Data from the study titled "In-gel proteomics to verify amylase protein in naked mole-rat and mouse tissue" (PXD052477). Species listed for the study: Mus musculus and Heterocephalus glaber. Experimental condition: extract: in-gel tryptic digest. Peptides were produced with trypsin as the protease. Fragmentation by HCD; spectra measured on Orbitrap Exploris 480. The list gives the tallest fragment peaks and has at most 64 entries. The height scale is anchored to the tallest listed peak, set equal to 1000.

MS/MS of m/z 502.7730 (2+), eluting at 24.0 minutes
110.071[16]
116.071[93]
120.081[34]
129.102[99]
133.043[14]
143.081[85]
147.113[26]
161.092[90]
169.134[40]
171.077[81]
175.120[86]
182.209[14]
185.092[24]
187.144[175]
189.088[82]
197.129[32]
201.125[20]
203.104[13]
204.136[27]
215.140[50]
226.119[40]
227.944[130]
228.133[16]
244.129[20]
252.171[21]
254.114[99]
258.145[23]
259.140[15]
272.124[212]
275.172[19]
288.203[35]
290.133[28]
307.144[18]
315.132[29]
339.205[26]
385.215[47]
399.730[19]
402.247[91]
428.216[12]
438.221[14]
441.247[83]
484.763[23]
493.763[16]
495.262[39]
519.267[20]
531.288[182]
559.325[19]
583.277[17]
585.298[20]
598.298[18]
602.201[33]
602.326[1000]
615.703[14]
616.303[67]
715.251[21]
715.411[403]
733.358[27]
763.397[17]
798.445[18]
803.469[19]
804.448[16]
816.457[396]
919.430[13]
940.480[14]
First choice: STTIAENIR
Probability: 0.99
Formula: C41H73N13O16
Theoretical neutral mass: 1003.5298 Da
Share of listed intensity explained: 69%
Backbone bonds with an ion: 7 of 8
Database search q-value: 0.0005
Peak identities:
* 161.092 = a2
* 171.077 = b2-H2O
* 175.120 = y1
* 185.092 = TT-H2O internal
* 187.144 = TI-CO internal
* 189.088 = b2
* 197.129 = TI-H2O internal
* 203.104 = TT internal
* 215.140 = TI internal
* 228.133 = NI internal
* 272.124 = b3-H2O
* 288.203 = y2
* 290.133 = b3
* 315.132 = AEN internal
* 399.730 = y7-H2O^2
* 402.247 = y3
* 428.216 = IAEN internal
* 493.763 = precursor-H2O^2
* 531.288 = y4
* 602.326 = y5
* 715.411 = y6
* 798.445 = y7-H2O
* 816.457 = y7